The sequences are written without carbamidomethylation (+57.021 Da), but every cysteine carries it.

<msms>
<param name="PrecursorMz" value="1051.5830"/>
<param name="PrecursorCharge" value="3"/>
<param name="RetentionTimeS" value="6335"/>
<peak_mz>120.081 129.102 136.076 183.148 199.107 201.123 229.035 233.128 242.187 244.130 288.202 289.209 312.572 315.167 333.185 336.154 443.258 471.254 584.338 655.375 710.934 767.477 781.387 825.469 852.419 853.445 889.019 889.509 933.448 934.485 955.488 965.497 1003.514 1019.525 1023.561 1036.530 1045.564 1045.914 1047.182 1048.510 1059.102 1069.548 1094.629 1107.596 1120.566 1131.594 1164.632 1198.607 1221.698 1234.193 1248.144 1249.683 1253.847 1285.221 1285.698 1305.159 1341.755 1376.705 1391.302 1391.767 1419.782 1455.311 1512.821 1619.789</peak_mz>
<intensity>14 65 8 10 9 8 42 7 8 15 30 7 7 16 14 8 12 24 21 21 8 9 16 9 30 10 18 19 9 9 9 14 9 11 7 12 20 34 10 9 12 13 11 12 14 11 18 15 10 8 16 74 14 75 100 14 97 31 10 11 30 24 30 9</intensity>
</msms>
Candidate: KDAGVIAGLNVLRIINEPTAAAIAYGLDRTG 99%
PTMs: none
Monoisotopic mass: 3151.7353 Da
Precursor error: -2.6 ppm
Bonds covered: 17 of 30
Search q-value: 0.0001
Observed mass: 3151.727 Da
Peak identities:
y3: 333.185
y7: 781.387
y8: 852.419
y9: 965.497
y10: 1036.530
y11: 1107.596
y14: 1376.705
y16: 1619.789
y22²⁺: 1164.632
y24²⁺: 1249.683
y25²⁺: 1285.221
y26²⁺: 1341.755
y27²⁺: 1391.302
y28²⁺: 1419.782
y29²⁺: 1455.311
y30²⁺: 1512.821
b2: 244.130
b3: 315.167
b5: 471.254
b6: 584.338
b7: 655.375
b9: 825.469
b14²⁺: 710.934
b15²⁺: 767.477
b17²⁺: 889.019
b21²⁺: 1059.102
b22²⁺: 1094.629
y10-NH3: 1019.525
a5: 443.258
precursor-H2O³⁺: 1045.564
precursor-NH3³⁺: 1045.914
int PT: 199.107
imm Y: 136.076

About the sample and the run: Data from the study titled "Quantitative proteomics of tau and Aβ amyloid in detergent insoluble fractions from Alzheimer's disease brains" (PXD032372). Sample from Homo sapiens. The sample: material: frontal cortex; clinical group: Alzheimer's disease. The peptides come from proteins digested with Lys-N. The mass spectrometer used was Orbitrap Eclipse, with HCD as the fragmentation method.